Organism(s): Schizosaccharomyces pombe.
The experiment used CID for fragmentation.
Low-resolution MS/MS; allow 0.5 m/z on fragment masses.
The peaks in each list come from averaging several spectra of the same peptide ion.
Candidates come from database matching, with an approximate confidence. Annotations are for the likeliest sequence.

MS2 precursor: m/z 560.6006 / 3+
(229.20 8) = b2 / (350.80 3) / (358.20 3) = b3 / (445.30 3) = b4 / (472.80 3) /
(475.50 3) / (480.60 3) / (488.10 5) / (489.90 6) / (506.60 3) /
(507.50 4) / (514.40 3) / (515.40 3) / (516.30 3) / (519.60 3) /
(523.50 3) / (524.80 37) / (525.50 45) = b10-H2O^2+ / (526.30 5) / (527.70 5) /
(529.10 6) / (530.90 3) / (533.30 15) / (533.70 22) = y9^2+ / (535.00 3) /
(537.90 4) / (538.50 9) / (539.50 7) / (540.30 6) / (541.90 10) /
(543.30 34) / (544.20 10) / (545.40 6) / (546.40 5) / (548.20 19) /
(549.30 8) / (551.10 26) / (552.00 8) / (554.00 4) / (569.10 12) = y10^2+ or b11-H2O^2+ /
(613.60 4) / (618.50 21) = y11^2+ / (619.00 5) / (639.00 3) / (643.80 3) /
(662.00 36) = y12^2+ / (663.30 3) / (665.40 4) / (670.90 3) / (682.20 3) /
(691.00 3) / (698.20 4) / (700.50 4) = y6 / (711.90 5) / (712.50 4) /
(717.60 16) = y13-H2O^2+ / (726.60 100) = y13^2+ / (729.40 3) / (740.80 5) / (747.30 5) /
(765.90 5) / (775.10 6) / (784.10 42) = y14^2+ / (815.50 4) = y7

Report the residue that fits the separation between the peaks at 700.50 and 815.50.
The two peaks differ by 115.00; this matches aspartate (D), residue mass 115.03.

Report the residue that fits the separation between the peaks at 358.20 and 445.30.
That is a gap of 87.10, so it matches serine (S) (residue mass 87.03).

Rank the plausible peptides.
IDESVASYDSSTHLR, confident